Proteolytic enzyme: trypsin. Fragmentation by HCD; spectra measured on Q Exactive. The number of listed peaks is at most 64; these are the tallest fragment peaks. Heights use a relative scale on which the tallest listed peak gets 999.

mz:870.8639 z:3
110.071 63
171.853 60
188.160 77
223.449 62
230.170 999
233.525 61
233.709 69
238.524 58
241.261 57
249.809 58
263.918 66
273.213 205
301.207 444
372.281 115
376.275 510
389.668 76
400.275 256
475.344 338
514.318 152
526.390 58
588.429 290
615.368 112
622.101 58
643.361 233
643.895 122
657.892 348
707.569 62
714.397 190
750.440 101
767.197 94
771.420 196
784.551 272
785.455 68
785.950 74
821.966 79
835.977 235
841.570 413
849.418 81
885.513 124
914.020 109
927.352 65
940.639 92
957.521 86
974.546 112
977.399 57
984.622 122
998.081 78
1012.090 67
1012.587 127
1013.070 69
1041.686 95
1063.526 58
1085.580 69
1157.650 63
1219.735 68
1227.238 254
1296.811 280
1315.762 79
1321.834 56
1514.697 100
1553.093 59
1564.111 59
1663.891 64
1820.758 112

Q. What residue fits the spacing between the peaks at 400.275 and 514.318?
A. The gap comes to 114.043. The residue that fits is asparagine (N), residue mass 114.043.

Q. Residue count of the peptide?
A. Peptide length = 20 residues.

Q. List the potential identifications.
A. (tmt)-AVNEAGVSK(tmt)PSATVGPVIVK(tmt)
Estimated confidence: 99%
Not ruled out: n/a

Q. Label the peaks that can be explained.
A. 230.170 -> intact tag, 376.275 -> y1, 301.207 -> b1, 841.570 -> y6, 657.892 -> b9 2+, 475.344 -> y2, 588.429 -> y3, 1296.811 -> y11, 784.551 -> y5, 400.275 -> b2, 835.977 -> b13 2+, 643.361 -> b4, 273.213 -> a1, 771.420 -> b6, 714.397 -> b5, 514.318 -> b3, 1012.587 -> b17 2+ M+1, 885.513 -> b14 2+, 984.622 -> y16 2+, 372.281 -> a2, 615.368 -> a4, 914.020 -> b15 2+, 1041.686 -> y8, 940.639 -> y7, 957.521 -> b8, 785.950 -> b12 2+ M+1, 785.455 -> b12 2+, 1012.090 -> b17 2+

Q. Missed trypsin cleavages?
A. Count: 0.

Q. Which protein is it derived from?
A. Titin (Ttn, A2ASS6), residues 17882 to 17901.